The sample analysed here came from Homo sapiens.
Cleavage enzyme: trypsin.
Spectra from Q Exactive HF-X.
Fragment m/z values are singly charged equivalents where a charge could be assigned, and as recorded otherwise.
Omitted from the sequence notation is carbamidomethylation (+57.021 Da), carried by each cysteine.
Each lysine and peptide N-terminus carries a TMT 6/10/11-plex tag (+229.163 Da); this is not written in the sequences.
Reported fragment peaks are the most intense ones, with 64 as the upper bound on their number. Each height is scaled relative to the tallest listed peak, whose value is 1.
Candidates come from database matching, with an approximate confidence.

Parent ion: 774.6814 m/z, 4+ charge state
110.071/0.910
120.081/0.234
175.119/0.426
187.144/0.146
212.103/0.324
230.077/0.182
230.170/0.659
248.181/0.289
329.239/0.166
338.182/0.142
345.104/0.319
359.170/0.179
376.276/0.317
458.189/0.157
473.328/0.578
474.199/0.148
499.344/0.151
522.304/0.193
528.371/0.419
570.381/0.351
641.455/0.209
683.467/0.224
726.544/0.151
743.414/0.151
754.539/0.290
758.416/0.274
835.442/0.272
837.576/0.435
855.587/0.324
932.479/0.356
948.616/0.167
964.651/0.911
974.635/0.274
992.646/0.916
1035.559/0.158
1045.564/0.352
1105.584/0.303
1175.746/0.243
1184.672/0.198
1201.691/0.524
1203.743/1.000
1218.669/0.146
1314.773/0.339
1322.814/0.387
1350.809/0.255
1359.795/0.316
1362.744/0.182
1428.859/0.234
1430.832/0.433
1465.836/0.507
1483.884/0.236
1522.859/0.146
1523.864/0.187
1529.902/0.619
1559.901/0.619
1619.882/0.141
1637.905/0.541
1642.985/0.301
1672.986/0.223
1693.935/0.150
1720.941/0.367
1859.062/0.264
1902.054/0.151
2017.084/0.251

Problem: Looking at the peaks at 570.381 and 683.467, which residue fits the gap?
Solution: Gap of 113.086 observed, consistent with residue mass 113.084 for leucine or isoleucine (L/I).

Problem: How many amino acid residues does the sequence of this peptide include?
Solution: 27 residues long.

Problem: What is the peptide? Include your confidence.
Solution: VAVAIPNRPPDAVLTDTTSLNQAALYR
Assignment confidence: 99%
Could also be: none close

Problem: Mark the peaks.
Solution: 230.170 is tag ion; 1529.902 is b13+; 1430.832 is b12+; 175.119 is y1+; 570.381 is b4+; 1359.795 is b11+; 1642.985 is b14+; 835.442 is y7+; 1859.062 is b16+; 683.467 is b5+; 522.304 is y4+; 329.239 is b1+; 1035.559 is y9+; 499.344 is b3+; 338.182 is y2+

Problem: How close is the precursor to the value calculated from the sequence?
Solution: Since the calculated m/z is 774.6817, the error works out to -0.4 ppm.